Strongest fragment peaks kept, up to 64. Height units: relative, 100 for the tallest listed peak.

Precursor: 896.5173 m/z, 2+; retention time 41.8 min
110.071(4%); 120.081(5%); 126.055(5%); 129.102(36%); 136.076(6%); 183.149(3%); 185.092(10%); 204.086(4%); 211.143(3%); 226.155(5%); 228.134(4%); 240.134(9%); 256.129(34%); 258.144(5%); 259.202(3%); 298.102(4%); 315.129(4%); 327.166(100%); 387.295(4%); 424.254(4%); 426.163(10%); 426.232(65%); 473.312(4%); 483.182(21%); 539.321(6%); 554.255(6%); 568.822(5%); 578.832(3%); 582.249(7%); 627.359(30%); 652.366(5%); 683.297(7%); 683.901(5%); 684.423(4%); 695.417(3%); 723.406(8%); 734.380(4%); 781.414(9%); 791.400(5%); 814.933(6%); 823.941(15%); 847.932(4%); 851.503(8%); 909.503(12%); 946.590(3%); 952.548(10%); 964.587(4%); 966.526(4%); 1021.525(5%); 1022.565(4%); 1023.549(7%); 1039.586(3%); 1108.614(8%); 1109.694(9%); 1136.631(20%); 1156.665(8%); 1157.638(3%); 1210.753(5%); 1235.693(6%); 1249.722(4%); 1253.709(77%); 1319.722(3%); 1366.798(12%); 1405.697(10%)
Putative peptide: [+42.0106]-AAAAVLPPTKDIEKGGLV [0.90]
PTMs: acetylation on the N-terminus | Error: +3.3 ppm | Cleavages seen: 7 of 17 | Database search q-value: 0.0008 | From protein: Small ribosomal subunit protein uS10 (LOC103513610, Q0PXW2) | Position in protein: 2-19 | Precursor neutral mass: 1791.020 Da | Order taken from the database: A1-A2, P8-E13, K14-V18
Peaks accounted for: 183.149 is int(LP-28), 185.092 is b2, 211.143 is int(LP), 228.134 is a3, 240.134 is int(EK-18), 256.129 is b3, 258.144 is int(EK), 327.166 is b4, 424.254 is int(PPTK), 426.232 is b5, 473.312 is y5, 539.321 is b6, 578.832 is y11(2+), 627.359 is y12(2+), 652.366 is int(PPTKDI), 683.901 is y13(2+), 1156.665 is y11, 1235.693 is y12-18, 1253.709 is y12, 1319.722 is b13, 1366.798 is y13

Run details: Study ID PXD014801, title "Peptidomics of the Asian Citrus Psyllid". The sample material stems from Diaphorina citri. Undigested sample; no protease applied. Spectra were acquired on Orbitrap Fusion Lumos.